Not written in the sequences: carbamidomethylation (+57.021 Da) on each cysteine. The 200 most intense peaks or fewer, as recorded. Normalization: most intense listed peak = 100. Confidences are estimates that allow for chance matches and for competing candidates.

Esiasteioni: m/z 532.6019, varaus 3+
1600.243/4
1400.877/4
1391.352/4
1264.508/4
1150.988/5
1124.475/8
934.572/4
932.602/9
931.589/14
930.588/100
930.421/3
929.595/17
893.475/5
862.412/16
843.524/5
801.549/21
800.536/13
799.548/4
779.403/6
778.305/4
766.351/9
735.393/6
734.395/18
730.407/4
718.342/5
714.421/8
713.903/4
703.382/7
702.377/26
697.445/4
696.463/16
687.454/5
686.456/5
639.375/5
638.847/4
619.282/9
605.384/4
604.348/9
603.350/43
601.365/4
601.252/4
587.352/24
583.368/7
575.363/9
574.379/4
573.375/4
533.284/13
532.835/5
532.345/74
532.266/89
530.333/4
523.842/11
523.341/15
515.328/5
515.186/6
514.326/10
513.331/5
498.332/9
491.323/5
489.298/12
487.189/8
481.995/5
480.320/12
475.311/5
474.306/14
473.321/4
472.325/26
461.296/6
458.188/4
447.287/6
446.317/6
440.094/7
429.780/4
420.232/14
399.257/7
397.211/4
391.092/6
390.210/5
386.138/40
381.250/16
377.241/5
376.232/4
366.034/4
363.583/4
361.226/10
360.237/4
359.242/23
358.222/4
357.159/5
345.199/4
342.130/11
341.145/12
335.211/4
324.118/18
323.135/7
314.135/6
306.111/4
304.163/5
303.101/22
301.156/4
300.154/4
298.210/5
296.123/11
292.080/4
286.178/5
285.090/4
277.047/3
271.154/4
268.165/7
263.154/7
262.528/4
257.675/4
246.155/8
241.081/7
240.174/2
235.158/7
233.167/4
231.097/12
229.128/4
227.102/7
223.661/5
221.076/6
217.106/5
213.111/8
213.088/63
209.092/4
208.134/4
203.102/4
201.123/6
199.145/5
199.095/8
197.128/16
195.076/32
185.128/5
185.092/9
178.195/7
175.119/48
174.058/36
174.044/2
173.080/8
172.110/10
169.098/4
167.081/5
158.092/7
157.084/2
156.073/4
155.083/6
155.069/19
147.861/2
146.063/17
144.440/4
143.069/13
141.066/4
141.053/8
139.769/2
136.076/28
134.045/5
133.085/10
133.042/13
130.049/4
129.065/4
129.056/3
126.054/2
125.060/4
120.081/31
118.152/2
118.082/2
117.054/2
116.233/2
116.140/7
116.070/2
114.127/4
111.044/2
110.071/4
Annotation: 175.119 (y1 +R), 246.155 (y2 +A), 359.242 (y3 +L), 472.325 (y4 +L), 587.352 (y5 +D), 702.377 (y6 +D), 862.412 (y7 +C), 361.226 (b3 +GK[+28.0313]F), 474.306 (b4 +L), 603.350 (b5 +E), 734.395 (b6 +M), 1124.475 (b9 +CDD), 619.282 (b10^2 +L), 158.092 (y1-NH3), 229.128 (y2-NH3), 197.128 (b2-NH3), 172.110 (b3-H2O^2), 298.210 (int. LLA), 391.092 (int. CDD), 120.081 (imm. F), 133.042 (imm. C(cam)), 475.311 (b4 13C), 604.348 (b5 13C), 703.382 (y6 13C), 735.393 (b6 13C)
Call: GK[+28.0313]FLEMCDDLLAR
Estimated probability: 0.85
Competing matches: none found
Elemental formula: C69H114N18O21S2; Calculated monoisotopic mass: 1594.7847 Da; Bond coverage: 10 of 12; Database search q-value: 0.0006; Source protein: Heat shock 70 kDa protein 4 (Hspa4, Q61316); Observed mass: 1594.784 Da

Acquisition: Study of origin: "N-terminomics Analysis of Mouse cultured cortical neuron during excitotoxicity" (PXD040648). Derived from Mus musculus. The study asks which neuronal proteins are proteolytically processed during glutamate-induced excitotoxicity, using N-terminomics (TAILS) on cultured mouse cortical neurons. Untreated neurons and neurons treated with 100 µM glutamate, with or without 20 µM calpeptin, for 30 or 240 min were differentially dimethyl-labelled and combined 1:1, in three biological replicates. These runs appear to be fractions of a calpeptin plus glutamate, 240 min, replicate 3 mix. Experimental condition: strain: C57BL/6; material: primary cortical neurons (embryonic, 7 days in vitro); medium: neurobasal medium with B27; extract: N-terminal peptide enrichment (TAILS); fraction: fraction 1. The peptides come from proteins digested with trypsin. Acquired on LTQ Orbitrap with HCD.